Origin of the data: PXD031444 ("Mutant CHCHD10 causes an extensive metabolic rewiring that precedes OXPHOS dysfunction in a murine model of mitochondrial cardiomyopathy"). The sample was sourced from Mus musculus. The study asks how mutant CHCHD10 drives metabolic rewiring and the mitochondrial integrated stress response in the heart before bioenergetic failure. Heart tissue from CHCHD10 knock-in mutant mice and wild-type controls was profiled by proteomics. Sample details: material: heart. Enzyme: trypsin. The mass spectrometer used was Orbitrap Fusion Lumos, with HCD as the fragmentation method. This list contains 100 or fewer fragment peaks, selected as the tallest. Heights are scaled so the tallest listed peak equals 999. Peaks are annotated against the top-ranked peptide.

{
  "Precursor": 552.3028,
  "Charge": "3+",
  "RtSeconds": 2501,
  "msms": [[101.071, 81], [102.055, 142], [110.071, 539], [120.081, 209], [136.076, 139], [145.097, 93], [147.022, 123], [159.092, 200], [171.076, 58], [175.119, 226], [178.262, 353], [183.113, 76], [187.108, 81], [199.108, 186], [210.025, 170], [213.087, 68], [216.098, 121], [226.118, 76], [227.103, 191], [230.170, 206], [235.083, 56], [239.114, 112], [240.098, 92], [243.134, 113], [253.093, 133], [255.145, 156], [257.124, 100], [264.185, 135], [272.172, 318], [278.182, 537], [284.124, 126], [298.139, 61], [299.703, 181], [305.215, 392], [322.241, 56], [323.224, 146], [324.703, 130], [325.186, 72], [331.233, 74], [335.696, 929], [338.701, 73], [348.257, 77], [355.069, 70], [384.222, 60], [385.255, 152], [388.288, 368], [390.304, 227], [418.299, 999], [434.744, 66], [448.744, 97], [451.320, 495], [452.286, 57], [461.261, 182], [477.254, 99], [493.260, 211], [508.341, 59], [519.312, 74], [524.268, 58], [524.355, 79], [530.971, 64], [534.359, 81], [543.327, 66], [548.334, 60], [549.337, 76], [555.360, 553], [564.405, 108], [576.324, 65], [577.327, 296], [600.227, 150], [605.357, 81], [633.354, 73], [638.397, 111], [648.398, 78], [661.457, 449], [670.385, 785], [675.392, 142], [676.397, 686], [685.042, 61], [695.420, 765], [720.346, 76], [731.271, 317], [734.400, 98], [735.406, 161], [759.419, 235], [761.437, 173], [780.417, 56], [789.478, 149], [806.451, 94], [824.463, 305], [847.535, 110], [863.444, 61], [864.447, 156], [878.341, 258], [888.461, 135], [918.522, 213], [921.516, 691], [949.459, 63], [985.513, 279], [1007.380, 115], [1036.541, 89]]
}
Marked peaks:
m/z 175.12: y1
m/z 272.17: y2
m/z 385.26: y3
m/z 759.42: y7
m/z 888.46: y8
m/z 985.51: y9
m/z 493.26: y9 2+
m/z 418.30: b1
m/z 555.36: b2
m/z 278.18: b2 2+
m/z 670.39: b3
m/z 335.70: b3 2+
m/z 384.22: b4 2+
m/z 448.74: b5 2+
m/z 477.25: b6 2+
m/z 255.15: y2-NH3
m/z 638.40: y6-CH4SO
m/z 695.42: y7-CH4SO
m/z 824.46: y8-CH4SO
m/z 921.52: y9-CH4SO
m/z 461.26: y9-CH4SO 2+
m/z 1036.54: y10-CH4SO
m/z 390.30: a1
m/z 530.97: parent-CH4SO 3+
m/z 284.12: internal PEG
m/z 102.06: imm(E)
m/z 110.07: imm(H)
m/z 305.22: whole tag
Putative peptide: [TMTpro]-LHDPEGM[Oxidation]GIIPR
Reliability: 0.99
Elemental formula: C66[13C]7H120N18[15N]2O21S
Theoretical neutral mass: 1653.8833 Da
Matched intensity: 49%
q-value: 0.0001
Organism: Mus musculus